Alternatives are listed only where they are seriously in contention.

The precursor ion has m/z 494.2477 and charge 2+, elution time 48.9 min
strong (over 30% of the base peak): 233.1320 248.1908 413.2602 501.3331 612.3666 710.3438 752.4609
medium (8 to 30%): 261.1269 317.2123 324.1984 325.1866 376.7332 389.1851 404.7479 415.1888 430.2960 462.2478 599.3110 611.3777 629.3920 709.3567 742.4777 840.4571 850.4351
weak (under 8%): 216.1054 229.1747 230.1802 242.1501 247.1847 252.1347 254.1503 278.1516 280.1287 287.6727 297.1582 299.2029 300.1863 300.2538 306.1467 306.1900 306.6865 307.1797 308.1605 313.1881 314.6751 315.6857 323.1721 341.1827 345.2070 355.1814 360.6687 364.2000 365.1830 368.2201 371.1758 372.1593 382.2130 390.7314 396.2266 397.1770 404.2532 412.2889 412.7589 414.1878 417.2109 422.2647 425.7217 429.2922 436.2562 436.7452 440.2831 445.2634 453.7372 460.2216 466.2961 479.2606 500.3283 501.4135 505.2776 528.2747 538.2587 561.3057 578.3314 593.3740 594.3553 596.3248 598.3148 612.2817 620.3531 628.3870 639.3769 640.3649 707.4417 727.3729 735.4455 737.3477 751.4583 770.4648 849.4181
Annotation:
- y2, 248.1908
- y3, 415.1888
- y4, 528.2747
- y5, 599.3110
- y6, 727.3729
- y7, 840.4571
- b2, 261.1269
- b3, 389.1851
- b4, 460.2216
- y2-H2O, 230.1802
- y3-H3PO4, 317.2123
- y3-H2O, 397.1770
- y4-H3PO4, 430.2960
- y5-H3PO4, 501.3331
- y6-H3PO4, 629.3920
- y6-H2O, 709.3567
- y6-NH3, 710.3438
- y6-H2O++, 355.1814
- y7-H3PO4, 742.4777
- b3-CH4SO, 325.1866
- b3-H2O, 371.1758
- b3-NH3, 372.1593
- b4-CH4SO, 396.2266
- a2, 233.1320
- precursor-H3PO4++, 445.2634
- precursor-CH4SO++, 462.2478
- internal-LQ, 242.1501
- internal-LQA, 313.1881
Possible identities:
- M(+15.99)LQAIS(+79.97)PK(+4.03) | fairly confident, 90%
- M(+15.99)LQALS(+79.97)PK(+4.03) | doubtful, 10%
Modified residues: oxidation on M1, phosphorylation on S6 and a SILAC label on K8
Formula: C39H67[2H]4N10O15PS
Calculated mass: 986.4810 Da
Error: -0.1 ppm
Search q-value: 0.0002
Neutral mass: 986.481 Da

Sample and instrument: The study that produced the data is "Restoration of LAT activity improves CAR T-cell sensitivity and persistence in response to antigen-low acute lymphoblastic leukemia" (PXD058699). Species: Homo sapiens. The digest was prepared with trypsin. Fragment spectra were generated by HCD and measured on Q Exactive HF-X.